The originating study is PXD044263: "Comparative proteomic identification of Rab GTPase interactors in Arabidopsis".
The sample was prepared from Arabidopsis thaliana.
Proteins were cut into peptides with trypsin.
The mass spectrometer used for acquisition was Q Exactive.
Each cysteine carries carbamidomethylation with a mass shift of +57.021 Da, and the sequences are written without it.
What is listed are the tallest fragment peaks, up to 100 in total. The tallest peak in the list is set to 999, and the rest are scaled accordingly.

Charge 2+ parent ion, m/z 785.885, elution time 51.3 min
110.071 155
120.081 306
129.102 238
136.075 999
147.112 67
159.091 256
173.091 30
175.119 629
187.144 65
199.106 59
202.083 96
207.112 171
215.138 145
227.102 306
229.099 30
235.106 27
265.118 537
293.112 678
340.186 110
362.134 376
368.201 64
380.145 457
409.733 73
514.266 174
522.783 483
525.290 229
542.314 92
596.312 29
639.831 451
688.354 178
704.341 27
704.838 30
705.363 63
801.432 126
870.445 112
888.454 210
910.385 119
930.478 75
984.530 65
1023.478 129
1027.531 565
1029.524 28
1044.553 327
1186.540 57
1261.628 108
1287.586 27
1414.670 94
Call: YESFPEIYPNRR (secure)
Elemental formula: C72H103N19O21
Explained intensity: 79%
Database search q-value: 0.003
Neutral mass: 1569.755 Da
Order taken from the database: Y1-E2, P5-E6, I7-Y8, P9-R11
Identified fragments: immonium F (120.081) | immonium Y (136.075) | y1 (175.119) | int(PE-CO) (199.106) | int(SF-CO) (207.112) | int(PE) (227.102) | int(SF) (235.106) | a2 (265.118) | b2 (293.112) | int(PEI) (340.186) | b3-H2O (362.134) | int(PNR) (368.201) | b3 (380.145) | y6²⁺ (409.733) | y8-NH3²⁺ (514.266) | y8²⁺ (522.783) | y4-NH3 (525.290) | y4 (542.314) | y9²⁺ (596.312) | y10²⁺ (639.831) | y5-NH3 (688.354) | y6-NH3 (801.432) | y7-NH3 (930.478) | y8-NH3 (1027.531) | y8 (1044.553) | y10-NH3 (1261.628)